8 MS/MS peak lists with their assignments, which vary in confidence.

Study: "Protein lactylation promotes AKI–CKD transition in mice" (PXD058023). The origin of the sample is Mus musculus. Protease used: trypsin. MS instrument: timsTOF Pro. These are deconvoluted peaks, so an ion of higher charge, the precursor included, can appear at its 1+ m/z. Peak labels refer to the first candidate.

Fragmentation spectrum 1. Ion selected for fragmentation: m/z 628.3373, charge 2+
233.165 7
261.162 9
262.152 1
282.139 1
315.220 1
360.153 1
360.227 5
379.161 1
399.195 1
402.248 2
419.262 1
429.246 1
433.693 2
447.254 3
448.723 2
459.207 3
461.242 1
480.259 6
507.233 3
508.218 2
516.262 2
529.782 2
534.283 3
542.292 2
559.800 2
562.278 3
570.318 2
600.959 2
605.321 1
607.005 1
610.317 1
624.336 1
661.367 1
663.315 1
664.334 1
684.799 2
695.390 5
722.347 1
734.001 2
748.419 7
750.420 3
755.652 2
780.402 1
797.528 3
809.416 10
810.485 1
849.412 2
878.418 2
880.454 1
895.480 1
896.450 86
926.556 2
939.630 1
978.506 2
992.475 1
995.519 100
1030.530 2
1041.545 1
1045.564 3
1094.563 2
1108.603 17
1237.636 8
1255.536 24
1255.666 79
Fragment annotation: a_2 at 233.17, b_2 at 261.16, b_3 at 360.23, a_4 at 419.26, b_4-H2O at 429.25, b_4 at 447.25, y_6^2+ at 448.72, y_3 at 480.26, internal-VSDK[+86.0368] at 516.26, b_5 at 562.28, internal-DK[+86.0368]FW at 663.32, y_5 at 809.42, y_6 at 896.45, y_7-NH3 at 978.51, y_7 at 995.52, y_8 at 1108.60, precursor at 1255.67
Sequence: FLVSDK[+86.0368]FWK
Probability correct: 0.90
Mods: hydroxyisobutyrylation on K6; Calculated monoisotopic mass: 1254.6649 Da; Protein's organism: Mus musculus

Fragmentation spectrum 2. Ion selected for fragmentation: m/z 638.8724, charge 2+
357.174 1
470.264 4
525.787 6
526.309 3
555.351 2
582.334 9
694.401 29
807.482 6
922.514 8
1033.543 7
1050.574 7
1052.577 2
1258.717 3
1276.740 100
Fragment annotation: b_4 at 470.26, y_8^2+ at 525.79, y_3 at 526.31, y_9^2+ at 582.33, y_5 at 694.40, y_6 at 807.48, y_7 at 922.51, y_8-NH3 at 1033.54, y_8 at 1050.57, precursor at 1276.74
Sequence: LLQDLPAHK[+86.0368]R
Probability correct: 0.85
Mods: hydroxyisobutyrylation on K9; Calculated monoisotopic mass: 1275.7299 Da

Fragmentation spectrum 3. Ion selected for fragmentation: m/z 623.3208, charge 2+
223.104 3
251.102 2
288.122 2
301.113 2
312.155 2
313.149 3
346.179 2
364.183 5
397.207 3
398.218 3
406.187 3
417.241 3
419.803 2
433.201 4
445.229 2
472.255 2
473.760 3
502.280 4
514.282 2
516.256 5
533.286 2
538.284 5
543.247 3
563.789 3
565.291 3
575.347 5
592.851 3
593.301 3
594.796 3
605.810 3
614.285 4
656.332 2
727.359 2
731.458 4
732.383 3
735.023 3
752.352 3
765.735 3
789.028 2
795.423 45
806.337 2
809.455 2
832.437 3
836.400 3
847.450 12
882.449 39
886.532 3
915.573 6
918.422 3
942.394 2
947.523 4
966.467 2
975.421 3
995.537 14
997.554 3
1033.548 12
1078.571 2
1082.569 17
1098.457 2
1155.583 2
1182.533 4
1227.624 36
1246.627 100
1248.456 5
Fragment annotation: a_2 at 223.10, b_2 at 251.10, b_3-H2O at 346.18, b_3 at 364.18, y_3 at 397.21, y_6^2+ at 398.22, b_4-H2O at 433.20, y_6 at 795.42, y_7 at 882.45, y_8 at 995.54, y_9 at 1082.57
Sequence: YSLSPSK[+86.0368]SYK
Probability correct: 0.85
Mods: hydroxyisobutyrylation on K7; Calculated monoisotopic mass: 1244.6289 Da; Protein's organism: Mus musculus

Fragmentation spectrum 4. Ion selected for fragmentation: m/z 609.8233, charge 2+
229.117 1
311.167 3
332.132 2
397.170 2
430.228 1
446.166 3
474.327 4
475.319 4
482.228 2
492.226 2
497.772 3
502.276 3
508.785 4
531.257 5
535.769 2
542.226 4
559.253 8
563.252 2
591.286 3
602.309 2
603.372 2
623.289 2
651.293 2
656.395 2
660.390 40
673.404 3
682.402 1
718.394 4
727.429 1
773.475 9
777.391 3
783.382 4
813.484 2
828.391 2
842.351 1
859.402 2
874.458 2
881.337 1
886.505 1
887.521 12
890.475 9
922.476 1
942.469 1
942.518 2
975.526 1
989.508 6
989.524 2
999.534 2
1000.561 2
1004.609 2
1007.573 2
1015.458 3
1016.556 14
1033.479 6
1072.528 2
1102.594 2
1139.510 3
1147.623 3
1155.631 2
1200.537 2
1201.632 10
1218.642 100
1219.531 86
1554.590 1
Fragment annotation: b_3 at 332.13, b_4 at 446.17, y_3 at 474.33, y_8^2+ at 508.79, a_5 at 531.26, b_5-NH3 at 542.23, b_5 at 559.25, y_4 at 603.37, y_5 at 660.39, y_6 at 773.48, y_7 at 887.52, y_8-NH3 at 999.53, y_8 at 1016.56, b_9 at 1072.53, precursor at 1218.64
Sequence: AMENIGELK[+86.0368]K
Probability correct: 0.80
Close rivals: AMENIGELKK[+86.0368] 0.05
Too few site-determining ions to place the modification firmly.
Protein's organism: Mus musculus

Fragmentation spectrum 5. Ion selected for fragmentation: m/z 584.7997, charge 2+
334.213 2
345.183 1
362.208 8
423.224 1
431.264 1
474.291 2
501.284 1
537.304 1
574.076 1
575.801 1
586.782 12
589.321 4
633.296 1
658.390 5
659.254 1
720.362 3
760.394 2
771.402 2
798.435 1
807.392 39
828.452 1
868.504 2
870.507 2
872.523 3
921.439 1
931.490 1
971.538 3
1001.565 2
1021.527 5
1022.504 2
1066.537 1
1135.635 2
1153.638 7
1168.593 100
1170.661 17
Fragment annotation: a_2 at 334.21, b_2-NH3 at 345.18, b_2 at 362.21, y_4 at 474.29, precursor-H2O^2+ at 575.80, y_5 at 589.32, y_6 at 720.36, y_7 at 807.39, y_8 at 1021.53, b_8 at 1022.50, precursor at 1168.59
Sequence: FK[+86.0368]SMDDVIK
Probability correct: 0.90
Mods: hydroxyisobutyrylation on K2; Calculated monoisotopic mass: 1167.5846 Da; Protein's organism: Mus musculus

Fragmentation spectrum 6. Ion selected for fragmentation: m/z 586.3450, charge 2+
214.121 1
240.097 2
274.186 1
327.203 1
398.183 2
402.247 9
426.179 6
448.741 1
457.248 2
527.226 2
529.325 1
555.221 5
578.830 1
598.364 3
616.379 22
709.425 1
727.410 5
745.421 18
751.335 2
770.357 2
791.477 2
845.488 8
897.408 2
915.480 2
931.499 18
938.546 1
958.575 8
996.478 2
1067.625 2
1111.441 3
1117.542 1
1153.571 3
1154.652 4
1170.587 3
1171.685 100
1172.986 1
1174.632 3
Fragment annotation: b_2 at 214.12, b_3 at 327.20, y_8^2+ at 529.33, b_6 at 791.48, y_6 at 845.49, b_7 at 938.55, y_7 at 958.58, precursor at 1171.69
Sequence: NVIHK[+86.0368]IFSK
Probability correct: 0.35

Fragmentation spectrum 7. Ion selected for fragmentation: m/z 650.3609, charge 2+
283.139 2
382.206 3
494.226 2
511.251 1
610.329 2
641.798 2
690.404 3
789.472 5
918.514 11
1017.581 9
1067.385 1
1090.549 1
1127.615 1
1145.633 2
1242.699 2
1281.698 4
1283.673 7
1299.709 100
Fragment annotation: b_3 at 283.14, b_4 at 382.21, b_5-NH3 at 494.23, b_5 at 511.25, y_5 at 690.40, y_6 at 789.47, y_7 at 918.51, y_8 at 1017.58, y_9-H2O at 1127.62, y_9 at 1145.63, y_10 at 1242.70, precursor at 1299.71
Sequence: GPQVEVK[+86.0368]EVTK
Probability correct: 0.85
Mods: hydroxyisobutyrylation on K7; Calculated monoisotopic mass: 1298.7082 Da; Protein's organism: Mus musculus

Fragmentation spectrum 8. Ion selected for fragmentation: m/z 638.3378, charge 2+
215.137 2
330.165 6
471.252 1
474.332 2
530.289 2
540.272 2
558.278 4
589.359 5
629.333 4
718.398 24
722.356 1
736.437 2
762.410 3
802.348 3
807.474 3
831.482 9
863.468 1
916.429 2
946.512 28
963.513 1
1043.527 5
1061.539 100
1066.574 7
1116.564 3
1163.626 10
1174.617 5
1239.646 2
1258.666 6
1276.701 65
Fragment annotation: b_2 at 215.14, b_3 at 330.17, y_3 at 474.33, b_5-H2O at 540.27, b_5 at 558.28, y_4 at 589.36, precursor-H2O^2+ at 629.33, y_5 at 718.40, b_7 at 802.35, y_6 at 831.48, y_7 at 946.51, y_8-H2O at 1043.53, y_8 at 1061.54, y_9 at 1174.62
Sequence: TIDDLEDK[+86.0368]LK
Probability correct: 0.90
Mods: hydroxyisobutyrylation on K8; Calculated monoisotopic mass: 1274.6606 Da